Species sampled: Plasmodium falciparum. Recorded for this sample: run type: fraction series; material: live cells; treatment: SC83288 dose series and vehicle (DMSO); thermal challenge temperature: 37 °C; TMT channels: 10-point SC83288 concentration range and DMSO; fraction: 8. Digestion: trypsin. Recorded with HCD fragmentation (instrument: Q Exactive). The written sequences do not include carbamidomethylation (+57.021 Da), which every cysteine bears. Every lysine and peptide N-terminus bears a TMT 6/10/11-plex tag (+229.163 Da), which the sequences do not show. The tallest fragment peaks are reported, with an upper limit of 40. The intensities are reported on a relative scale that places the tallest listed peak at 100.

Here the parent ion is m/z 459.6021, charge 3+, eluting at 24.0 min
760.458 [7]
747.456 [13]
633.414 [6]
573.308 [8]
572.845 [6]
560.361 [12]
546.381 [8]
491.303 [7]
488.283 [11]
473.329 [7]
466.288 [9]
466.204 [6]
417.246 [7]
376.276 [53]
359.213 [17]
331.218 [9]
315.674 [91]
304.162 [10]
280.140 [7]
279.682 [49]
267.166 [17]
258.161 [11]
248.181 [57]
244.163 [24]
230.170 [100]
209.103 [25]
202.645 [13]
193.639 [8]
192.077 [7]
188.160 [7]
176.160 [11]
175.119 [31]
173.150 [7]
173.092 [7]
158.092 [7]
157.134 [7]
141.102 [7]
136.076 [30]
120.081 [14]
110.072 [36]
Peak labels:
* 193.639 = b1²⁺
* 230.170 = tag ion
* 258.161 = b2²⁺
* 315.674 = b3²⁺
* 376.276 = y1
* 546.381 = y3
* 633.414 = y4
* 747.456 = y5
Interpretation: REDNSGLK - near certain, 99%
Precursor error: +1.4 ppm; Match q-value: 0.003; Taxon: Plasmodium falciparum; Observed mass: 1375.784 Da